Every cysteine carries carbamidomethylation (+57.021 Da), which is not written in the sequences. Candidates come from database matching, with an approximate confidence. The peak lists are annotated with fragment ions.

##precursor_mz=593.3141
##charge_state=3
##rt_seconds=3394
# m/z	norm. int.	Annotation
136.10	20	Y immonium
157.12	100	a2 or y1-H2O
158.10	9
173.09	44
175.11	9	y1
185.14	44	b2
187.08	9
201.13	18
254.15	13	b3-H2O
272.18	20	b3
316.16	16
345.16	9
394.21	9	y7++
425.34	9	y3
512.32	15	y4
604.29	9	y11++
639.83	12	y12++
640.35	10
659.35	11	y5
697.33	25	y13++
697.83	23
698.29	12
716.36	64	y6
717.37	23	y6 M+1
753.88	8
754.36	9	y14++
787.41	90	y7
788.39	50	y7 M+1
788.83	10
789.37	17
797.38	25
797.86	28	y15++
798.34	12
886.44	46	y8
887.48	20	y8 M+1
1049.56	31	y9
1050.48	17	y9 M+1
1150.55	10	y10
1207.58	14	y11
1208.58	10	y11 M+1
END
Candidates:
1. ALSIDAGTYVAGFSHLR (almost certain)
Chemical formula: C80H124N22O24
Mass error: +2.6 ppm
Intensity explained: 76%
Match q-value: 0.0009

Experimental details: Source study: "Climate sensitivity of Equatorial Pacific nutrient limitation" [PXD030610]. Digestion was done with trypsin. Mass spectrometer Orbitrap Fusion, fragmentation HCD. Expect fragment mass errors of up to 0.5 m/z.